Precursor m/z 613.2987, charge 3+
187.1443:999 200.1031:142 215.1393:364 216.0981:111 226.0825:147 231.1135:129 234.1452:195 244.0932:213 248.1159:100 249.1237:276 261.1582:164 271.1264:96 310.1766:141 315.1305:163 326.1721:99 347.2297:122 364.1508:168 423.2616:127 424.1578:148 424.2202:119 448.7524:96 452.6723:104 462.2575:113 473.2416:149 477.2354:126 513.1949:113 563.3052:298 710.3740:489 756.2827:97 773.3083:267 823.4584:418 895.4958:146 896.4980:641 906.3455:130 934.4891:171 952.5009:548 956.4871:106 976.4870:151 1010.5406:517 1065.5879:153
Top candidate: NEASENQLEIFTDISK
Probability: 99%
Theoretical neutral mass: 1836.8741 Da; Cleavages seen: 10 of 15; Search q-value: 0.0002; From protein: Nucleoporin NUP82 (NUP82, P40368); Residues: 518-533; Protein's organism: Saccharomyces cerevisiae; Order not shown by the fragments: N1-E2, S4-Q7, S15-K16
Annotation: 216.0981 a2+ | 226.0825 b2-H2O+ | 231.1135 FT-H2O internal | 234.1452 y2+ | 244.0932 b2+ | 249.1237 FT internal | 261.1582 IF internal | 315.1305 b3+ | 347.2297 y3+ | 364.1508 FTD internal | 462.2575 y4+ | 477.2354 IFTD internal | 513.1949 b5-H2O+ | 563.3052 y5+ | 710.3740 y6+ | 756.2827 b7-NH3+ | 773.3083 b7+ | 823.4584 y7+ | 934.4891 y8-H2O+ | 952.5009 y8+ | 1065.5879 y9+

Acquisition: The sample was obtained from Saccharomyces cerevisiae. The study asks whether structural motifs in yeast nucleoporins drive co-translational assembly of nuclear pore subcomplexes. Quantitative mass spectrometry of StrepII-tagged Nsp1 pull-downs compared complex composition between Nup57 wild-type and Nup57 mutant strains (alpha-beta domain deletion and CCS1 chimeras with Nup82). Strep-Tactin affinity pull-down eluates reduced (TCEP), alkylated (IAA), S-trap tryptic digestion, OASIS desalting; nano-LC C18 (50 cm) 90 min gradient, data-dependent HCD on Orbitrap Fusion Lumos. Sample details: material: affinity pull-down eluate. The sample was digested using trypsin. Mass spectrometer used: Orbitrap Fusion Lumos. Fragment m/z values are singly charged equivalents where a charge could be assigned, and as recorded otherwise.